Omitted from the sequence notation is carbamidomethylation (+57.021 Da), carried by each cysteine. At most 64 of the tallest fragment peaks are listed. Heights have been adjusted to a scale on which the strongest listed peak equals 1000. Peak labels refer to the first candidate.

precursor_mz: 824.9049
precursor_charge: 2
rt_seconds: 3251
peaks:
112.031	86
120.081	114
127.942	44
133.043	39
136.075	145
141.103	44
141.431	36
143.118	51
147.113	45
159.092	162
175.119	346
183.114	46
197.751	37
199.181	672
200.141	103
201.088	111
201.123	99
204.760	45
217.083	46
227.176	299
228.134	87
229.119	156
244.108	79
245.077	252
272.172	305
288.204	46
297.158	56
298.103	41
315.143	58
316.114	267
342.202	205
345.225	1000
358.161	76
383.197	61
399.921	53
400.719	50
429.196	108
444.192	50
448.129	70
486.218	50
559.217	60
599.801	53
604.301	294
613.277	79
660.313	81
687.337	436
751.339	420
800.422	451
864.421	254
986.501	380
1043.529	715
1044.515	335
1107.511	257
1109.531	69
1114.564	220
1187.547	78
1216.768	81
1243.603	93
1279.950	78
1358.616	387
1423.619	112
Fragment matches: 175.119 is y1 | 288.204 is y2 | 345.225 is y3 | 604.301 is y6 | 751.339 is y7 | 864.421 is y8 | 1107.511 is y10 | 227.176 is b2 | 342.202 is b3 | 687.337 is y7-CH4SO | 800.422 is y8-CH4SO | 986.501 is y9-CH4SO | 1043.529 is y10-CH4SO | 1114.564 is y11-CH4SO | 1243.603 is y12-CH4SO | 199.181 is a2 | 298.103 is internal DEA-H2O | 315.143 is internal AGW | 316.114 is internal DEA | 358.161 is internal LDE | 429.196 is internal LDEA | 159.092 is Imm-W
Potential peptides: {"ILDEAGWIM(ox)GSDGIR": 0.99}
PTMs: oxidation on M9
Theoretical neutral mass: 1647.7927 Da
Error: +1.6 ppm
Explained intensity: 64%
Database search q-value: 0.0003
Protein: Oligopeptide-binding protein oppA (TPE_2006, S5ZVY6)
Residues: 321-335

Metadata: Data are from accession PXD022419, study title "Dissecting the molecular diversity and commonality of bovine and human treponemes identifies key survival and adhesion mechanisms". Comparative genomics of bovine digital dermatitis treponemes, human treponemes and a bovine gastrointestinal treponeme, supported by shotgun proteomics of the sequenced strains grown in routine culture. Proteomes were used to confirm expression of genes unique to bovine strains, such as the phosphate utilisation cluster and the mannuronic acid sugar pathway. Conditions of this sample: organism: Treponema pedis; material: cell pellet. Proteins were proteolysed with trypsin. Measurements were performed with Q Exactive as the instrument.